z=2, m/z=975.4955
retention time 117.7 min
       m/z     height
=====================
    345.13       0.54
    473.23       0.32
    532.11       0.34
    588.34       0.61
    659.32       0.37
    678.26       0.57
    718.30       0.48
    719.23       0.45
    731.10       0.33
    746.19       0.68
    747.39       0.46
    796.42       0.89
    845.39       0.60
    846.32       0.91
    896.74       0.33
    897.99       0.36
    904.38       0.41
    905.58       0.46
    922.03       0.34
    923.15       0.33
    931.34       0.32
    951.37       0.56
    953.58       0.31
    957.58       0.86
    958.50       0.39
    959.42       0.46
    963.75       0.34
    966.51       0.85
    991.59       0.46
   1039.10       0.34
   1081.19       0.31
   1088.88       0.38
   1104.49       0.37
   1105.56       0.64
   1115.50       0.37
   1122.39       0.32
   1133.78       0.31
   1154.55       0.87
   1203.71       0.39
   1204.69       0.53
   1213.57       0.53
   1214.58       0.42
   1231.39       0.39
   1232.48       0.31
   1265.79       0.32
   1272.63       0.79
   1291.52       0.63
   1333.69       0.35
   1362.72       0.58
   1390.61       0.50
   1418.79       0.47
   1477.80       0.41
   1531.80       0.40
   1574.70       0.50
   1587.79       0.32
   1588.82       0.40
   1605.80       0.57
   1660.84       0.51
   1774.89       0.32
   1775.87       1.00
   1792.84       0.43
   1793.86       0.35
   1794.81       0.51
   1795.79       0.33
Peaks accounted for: 588.34 y3; 659.32 y4; 796.42 y5; 1272.63 y9; 1605.80 y12; 345.13 b1; 678.26 b4; 1154.55 b8; 1291.52 b9; 1362.72 b10; 1574.70 b12; 966.51 precursor-H2O²⁺
Ranking:
#1 [+229.1629]-DAFDTLFDHAPDK[+229.1629] - 0.90
Theoretical neutral mass: 1948.9936 Da
Bond coverage: 6 of 12
Measured neutral mass: 1948.976 Da

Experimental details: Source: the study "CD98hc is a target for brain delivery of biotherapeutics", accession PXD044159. Organism of origin: Homo sapiens. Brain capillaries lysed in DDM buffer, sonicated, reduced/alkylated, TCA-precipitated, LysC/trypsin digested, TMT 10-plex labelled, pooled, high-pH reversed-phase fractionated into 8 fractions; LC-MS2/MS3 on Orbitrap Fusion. The protease here was trypsin. Instrument used: Orbitrap Fusion. Fragmentation used: CID. Fragments were measured at unit resolution, so match them within 0.5 m/z.